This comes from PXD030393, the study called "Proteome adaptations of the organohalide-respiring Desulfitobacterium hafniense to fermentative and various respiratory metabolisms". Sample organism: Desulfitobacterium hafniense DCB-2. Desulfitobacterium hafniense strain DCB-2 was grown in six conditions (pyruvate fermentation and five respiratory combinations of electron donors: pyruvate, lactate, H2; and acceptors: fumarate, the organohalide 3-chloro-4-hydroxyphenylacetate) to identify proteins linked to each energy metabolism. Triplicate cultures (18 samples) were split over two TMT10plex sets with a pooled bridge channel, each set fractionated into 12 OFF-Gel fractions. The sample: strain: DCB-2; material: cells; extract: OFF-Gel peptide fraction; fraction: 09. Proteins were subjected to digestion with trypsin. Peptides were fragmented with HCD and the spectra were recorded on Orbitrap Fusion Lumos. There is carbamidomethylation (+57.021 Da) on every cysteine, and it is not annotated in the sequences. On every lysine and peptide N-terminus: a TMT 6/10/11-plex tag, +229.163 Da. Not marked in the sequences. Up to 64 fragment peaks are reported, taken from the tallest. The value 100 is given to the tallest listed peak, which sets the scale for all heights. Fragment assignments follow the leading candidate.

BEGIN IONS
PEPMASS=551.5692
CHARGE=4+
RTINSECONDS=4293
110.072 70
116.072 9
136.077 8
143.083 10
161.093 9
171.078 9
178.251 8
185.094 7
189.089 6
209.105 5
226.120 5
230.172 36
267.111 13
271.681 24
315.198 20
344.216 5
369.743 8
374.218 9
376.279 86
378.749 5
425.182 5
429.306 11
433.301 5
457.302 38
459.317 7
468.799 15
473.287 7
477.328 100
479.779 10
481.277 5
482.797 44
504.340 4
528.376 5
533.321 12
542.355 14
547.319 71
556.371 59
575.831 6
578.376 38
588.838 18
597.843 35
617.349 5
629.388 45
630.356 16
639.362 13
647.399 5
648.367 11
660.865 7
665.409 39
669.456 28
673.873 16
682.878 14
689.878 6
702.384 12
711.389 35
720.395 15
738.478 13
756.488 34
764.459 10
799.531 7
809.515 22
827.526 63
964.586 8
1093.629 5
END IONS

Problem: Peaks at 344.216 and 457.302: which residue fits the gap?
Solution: Gap 113.086: leucine or isoleucine (L/I), residue mass 113.084.

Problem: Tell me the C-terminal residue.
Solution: Lysine, written K.

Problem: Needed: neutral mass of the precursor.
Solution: The calculation (m/z − 1.00728) × 4 returns 2202.248 Da.

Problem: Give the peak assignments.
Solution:
- y2, 477.328
- y1, 376.279
- b9++, 547.319
- imm. H, 110.072
- b7, 827.526
- b4, 556.371
- b8++, 482.797
- y4, 665.409
- b3, 457.302
- y3, 578.376
- intact tag, 230.172
- b10++, 597.843
- b13-H2O++, 711.389
- b6, 756.488
- b5, 669.456
- b7-H2O, 809.515
- b10-H2O++, 588.838
- b13++, 720.395
- b12-H2O++, 682.878
- b11-H2O++, 639.362
- internal-HE, 267.111
- b6-H2O, 738.478
- b11++, 648.367
- a3, 429.306
- internal-TS-CO, 161.093
- internal-TS-H2O, 171.078
- b8, 964.586
- y2-H2O, 459.317
- a7, 799.531
- internal-TS, 189.089
- b9, 1093.629
- a4, 528.376
- internal-SAHE, 425.182
- y4-H2O, 647.399
- internal-AH, 209.105
- b2, 344.216

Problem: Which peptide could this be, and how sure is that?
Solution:
  GGIVISAHETTSGVSTTK | 99%

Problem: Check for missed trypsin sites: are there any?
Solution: None.

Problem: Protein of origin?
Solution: Putative cell wall binding repeat 2-containing protein (Dhaf_4483, B8FWI6), residues 476 to 493.

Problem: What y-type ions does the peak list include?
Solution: y1, y2, y3 and y4.